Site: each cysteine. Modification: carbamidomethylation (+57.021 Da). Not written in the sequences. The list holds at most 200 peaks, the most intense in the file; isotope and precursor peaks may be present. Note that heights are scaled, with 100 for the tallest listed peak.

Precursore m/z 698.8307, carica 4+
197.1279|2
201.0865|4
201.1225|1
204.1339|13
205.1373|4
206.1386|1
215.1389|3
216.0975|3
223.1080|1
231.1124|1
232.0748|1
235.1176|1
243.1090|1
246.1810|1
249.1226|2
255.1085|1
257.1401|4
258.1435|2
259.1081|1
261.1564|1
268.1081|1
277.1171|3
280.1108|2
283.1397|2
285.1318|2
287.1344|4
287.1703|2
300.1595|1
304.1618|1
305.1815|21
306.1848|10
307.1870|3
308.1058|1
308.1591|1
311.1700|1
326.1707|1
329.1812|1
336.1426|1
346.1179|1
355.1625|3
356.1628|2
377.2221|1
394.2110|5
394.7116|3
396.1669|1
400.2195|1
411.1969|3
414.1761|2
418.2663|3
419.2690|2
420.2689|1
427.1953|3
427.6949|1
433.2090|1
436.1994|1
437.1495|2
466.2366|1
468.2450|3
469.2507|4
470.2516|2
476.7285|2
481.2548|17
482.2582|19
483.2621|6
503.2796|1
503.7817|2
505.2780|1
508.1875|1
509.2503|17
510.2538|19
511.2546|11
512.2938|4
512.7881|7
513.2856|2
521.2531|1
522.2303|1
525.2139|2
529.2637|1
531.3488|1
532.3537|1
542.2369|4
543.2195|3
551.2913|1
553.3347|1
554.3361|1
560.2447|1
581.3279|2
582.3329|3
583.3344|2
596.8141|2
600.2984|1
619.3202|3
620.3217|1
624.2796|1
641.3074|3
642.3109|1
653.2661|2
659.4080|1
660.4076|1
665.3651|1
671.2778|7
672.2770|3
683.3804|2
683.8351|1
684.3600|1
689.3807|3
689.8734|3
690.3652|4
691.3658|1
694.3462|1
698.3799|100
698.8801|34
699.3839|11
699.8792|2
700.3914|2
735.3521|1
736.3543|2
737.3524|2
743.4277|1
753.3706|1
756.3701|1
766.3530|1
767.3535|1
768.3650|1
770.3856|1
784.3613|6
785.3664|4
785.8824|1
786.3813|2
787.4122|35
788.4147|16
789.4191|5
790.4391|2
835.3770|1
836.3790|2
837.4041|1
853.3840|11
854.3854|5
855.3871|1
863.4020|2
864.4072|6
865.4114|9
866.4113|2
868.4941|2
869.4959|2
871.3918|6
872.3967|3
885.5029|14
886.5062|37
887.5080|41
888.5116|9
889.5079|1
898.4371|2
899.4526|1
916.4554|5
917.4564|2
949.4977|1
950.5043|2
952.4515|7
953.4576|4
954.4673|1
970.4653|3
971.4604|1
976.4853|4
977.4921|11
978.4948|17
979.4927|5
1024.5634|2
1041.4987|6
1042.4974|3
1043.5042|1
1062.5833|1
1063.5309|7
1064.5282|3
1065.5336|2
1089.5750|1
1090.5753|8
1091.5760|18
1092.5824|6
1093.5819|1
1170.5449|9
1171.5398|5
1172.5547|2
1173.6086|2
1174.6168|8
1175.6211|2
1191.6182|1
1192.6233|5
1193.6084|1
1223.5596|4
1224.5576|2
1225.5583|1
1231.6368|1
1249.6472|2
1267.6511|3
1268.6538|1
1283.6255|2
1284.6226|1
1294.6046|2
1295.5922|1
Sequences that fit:
* [Acetyl]-AYHEQLSVAEITNACFEPANQMVK (0.75)
* another sequence or form (0.25)
Labelled peaks: y2 246.1810 | y3 377.2221 | y4 505.2780 | y5 619.3202 | y6 690.3652 | y7 787.4122 | y7^2 394.2110 | y8 916.4554 | y9 1063.5309 | y10 1223.5596 | y11 1294.6046 | b2 277.1171 | b3 414.1761 | b4 543.2195 | b5 671.2778 | b5^2 336.1426 | b6 784.3613 | b7 871.3918 | b7^2 436.1994 | b8 970.4653 | b9 1041.4987 | b9^2 521.2531 | b10 1170.5449 | b11 1283.6255 | y7-17 770.3856 | y8-18 898.4371 | b2-18 259.1081 | b3-18 396.1669 | b4-18 525.2139 | b5-18 653.2661 | b6-18 766.3530 | b7-18 853.3840 | b7-18^2 427.1953 | b8-18 952.4515 | b8-18^2 476.7285 | b12-18^2 683.8351 | a2 249.1226 | a6 756.3701 | SVA internal 258.1435 | PAN internal 283.1397 | TNA internal 287.1344 | QLS-18 internal 311.1700 | QLS internal 329.1812 | NAC internal 346.1179 | ITNA internal 400.2195 | PANQ internal 411.1969 | CFE internal 437.1495 | ACFE internal 508.1875 | PANQM internal 542.2369 | PANQMV internal 641.3074 | y7^2 iso1 394.7116 | b7-18^2 iso1 427.6949 | y5 iso1 620.3217 | PANQMV internal iso1 642.3109 | b5 iso1 672.2770 | y6 iso1 691.3658 | b6-18 iso1 767.3535 | b6 iso1 785.3664 | y7 iso1 788.4147 | y7 iso2 789.4191 | b7-18 iso1 854.3854 | b7-18 iso2 855.3871 | b7 iso1 872.3967 | y8 iso1 917.4564 | b8-18 iso1 953.4576 | b8-18 iso2 954.4673 | b8 iso1 971.4604 | b9 iso1 1042.4974 | b9 iso2 1043.5042 | y9 iso1 1064.5282 | y9 iso2 1065.5336 | b10 iso1 1171.5398 | y10 iso1 1224.5576 | y10 iso2 1225.5583 | b11 iso1 1284.6226

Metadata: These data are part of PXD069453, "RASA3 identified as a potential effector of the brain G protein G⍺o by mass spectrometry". Taxonomy: Mus musculus. The sample: material: whole brain lysate immunoprecipitate; treatment: control IgG IP; extract: gel plug in-gel tryptic digest. The peptides result from digestion with trypsin. MS instrument: Q Exactive Plus.